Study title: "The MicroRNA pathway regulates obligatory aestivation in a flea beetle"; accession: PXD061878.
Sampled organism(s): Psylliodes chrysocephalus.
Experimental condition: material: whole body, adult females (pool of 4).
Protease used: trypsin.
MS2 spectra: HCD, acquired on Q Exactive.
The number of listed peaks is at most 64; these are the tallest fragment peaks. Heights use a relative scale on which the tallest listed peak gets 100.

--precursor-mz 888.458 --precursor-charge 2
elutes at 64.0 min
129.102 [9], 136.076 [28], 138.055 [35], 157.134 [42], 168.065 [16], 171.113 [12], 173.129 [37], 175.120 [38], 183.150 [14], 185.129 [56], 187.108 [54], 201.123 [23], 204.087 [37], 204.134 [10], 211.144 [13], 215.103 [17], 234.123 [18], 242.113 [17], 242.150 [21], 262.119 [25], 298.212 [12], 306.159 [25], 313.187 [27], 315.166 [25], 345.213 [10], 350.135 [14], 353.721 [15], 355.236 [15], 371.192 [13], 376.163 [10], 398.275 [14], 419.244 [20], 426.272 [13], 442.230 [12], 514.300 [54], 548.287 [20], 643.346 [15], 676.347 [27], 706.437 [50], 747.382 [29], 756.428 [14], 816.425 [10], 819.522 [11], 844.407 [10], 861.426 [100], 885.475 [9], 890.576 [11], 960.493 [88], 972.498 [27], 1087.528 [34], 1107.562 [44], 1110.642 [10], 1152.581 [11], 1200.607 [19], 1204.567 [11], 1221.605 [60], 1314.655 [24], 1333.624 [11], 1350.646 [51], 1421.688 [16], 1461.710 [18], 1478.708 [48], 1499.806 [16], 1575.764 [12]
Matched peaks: y1 +R = 175.120 | y2 +M = 306.159 | y3 +I = 419.244 | y4 +E = 548.287 | y5 +Q = 676.347 | y6 +A = 747.382 | y7 +N = 861.426 | y8 +V = 960.493 | y9 +F = 1107.562 | y10 +N = 1221.605 | y11 +E = 1350.646 | y12 +A = 1421.688 | y13 +G = 1478.708 | b2 +AL = 185.129 | b3 +L = 298.212 | b4 +G = 355.236 | b5 +A = 426.272 | b8 +ENF = 816.425 | y11-NH3 = 1333.624 | a2 = 157.134 | a5 = 398.275 | internal LG = 171.113 | internal NF-CO = 234.123 | internal LGA = 242.150 | internal NF = 262.119 | internal QEI = 371.192 | internal AQEI = 442.230
Potential peptides:
* ALLGAENFVNAQEIMR | 99%
Cleavages seen: 14 of 15 | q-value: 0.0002 | Protein match: Peptidase C45 hydrolase domain-containing protein (PSYICH_LOCUS11954, A0A9P0DAF0) | Species: Psylliodes chrysocephalus | Neutral mass: 1774.901 Da